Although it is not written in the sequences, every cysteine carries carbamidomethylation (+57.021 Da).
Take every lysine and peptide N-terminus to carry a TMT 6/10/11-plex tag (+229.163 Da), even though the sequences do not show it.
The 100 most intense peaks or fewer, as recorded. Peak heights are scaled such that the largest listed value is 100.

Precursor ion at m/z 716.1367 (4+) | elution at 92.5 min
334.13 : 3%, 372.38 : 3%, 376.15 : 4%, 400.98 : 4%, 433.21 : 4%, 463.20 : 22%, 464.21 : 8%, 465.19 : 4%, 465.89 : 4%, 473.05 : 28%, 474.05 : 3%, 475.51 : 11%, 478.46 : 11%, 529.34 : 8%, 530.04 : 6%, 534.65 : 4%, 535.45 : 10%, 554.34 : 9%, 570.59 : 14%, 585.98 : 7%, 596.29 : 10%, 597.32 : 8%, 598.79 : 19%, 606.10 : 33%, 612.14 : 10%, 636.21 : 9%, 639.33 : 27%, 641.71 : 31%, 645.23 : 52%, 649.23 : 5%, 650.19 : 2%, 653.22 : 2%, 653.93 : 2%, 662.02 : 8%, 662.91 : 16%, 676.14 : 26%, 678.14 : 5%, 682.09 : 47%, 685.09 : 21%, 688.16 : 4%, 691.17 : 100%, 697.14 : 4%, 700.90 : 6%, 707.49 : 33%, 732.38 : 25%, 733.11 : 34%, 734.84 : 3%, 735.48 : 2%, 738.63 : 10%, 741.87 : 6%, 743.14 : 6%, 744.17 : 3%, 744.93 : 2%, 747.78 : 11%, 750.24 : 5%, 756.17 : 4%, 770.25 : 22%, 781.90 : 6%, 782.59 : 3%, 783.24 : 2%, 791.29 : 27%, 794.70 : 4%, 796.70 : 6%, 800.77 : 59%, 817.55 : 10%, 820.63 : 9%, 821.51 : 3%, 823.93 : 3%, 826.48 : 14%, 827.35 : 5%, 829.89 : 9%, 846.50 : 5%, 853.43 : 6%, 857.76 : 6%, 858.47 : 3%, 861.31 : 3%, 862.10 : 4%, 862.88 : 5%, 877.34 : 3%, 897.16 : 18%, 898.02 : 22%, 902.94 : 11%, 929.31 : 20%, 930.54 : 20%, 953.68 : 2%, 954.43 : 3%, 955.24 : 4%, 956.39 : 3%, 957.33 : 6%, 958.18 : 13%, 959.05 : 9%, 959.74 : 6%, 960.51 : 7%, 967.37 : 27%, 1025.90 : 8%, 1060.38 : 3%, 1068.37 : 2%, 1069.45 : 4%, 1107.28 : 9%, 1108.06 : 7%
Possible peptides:
1) GPLVFGEPIAASLGTDGTHYWSK, 99%
Modified residues: only the fixed ones
Molecular formula: C127[13C]8H203N29[15N]2O37
Calculated monoisotopic mass: 2860.5165 Da
Precursor error: +0.4 ppm
Intensity explained: 36%
Protein: Dihydropyrimidinase-related protein 1 (Crmp1, P97427)
Organism: Mus musculus
Neutral mass: 2860.518 Da
Residues the ladder does not order: G1-V4, F5-E7, P8-A10, G17-Y20
Marked peaks: 376.15 -> y1; 463.20 -> y2; 464.21 -> y2 13C; 554.34 -> y7++; 596.29 -> b4; 641.71 -> b11++; 645.23 -> y16+++; 649.23 -> y3; 650.19 -> y3 13C; 685.09 -> b12++; 691.17 -> y10++; 732.38 -> b13-H2O++; 747.78 -> y11++; 770.25 -> b14++; 791.29 -> y12++; 820.63 -> b15++; 826.48 -> y13++; 929.31 -> b7; 967.37 -> y16++; 1107.28 -> b20++ or y7

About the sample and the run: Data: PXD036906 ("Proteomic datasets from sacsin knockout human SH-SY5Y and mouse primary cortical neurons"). This sample is of Mus musculus origin. The enzyme used for digestion was trypsin. Fragmentation type: CID. MS2 resolution: low (0.5 m/z tolerance).